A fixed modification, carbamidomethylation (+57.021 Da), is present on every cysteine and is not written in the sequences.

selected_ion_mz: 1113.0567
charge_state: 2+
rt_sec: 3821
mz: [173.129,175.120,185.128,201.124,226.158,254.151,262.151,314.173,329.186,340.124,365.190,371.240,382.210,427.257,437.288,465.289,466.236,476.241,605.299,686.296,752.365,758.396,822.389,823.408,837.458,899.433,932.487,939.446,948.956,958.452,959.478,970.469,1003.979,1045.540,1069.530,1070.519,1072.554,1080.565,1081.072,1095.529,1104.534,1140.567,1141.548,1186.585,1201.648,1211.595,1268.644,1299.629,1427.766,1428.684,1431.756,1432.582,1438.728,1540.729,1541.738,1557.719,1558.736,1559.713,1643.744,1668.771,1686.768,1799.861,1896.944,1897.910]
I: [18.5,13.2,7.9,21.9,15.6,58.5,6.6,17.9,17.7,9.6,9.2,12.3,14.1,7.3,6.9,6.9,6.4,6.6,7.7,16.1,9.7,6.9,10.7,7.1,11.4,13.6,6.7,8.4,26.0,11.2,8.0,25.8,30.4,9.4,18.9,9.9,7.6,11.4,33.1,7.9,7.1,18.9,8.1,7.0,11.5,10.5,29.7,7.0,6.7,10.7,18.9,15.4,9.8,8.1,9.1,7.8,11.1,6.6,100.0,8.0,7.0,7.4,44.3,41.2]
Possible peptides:
#1 TVQPK[+27.9949]PDYGAAVAFFEETAR, probability 90%
Modifications: formylation on K5 | Calculated mass: 2224.0800 Da | Matched intensity: 54% | Cleavages seen: 14 of 19 | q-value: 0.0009 | Protein's organism: Homo sapiens | Precursor neutral mass: 2224.099 Da
Peaks accounted for: 175.120: y1, 476.241: y4, 605.299: y5, 752.365: y6, 899.433: y7, 970.469: y8, 1069.530: y9, 1140.567: y10, 1211.595: y11, 1268.644: y12, 1643.744: y15, 822.389: y15++, 1799.861: y16, 1896.944: y17, 948.956: y17++, 201.124: b2, 329.186: b3, 1003.979: y18-H2O++, 939.446: b8-H2O, 173.129: a2, 1104.534: precursor-NH3++, 254.151: internal PK[+27.9949], 382.210: internal QPK[+27.9949]

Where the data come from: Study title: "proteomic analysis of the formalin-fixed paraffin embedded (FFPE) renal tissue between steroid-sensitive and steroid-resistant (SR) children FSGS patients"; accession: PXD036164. Organism of origin: Homo sapiens. Recorded for this sample: material: kidney biopsy, formalin-fixed paraffin-embedded; clinical group: focal segmental glomerulosclerosis (children). Protein digestion was performed with trypsin. Setup: Q Exactive HF, HCD.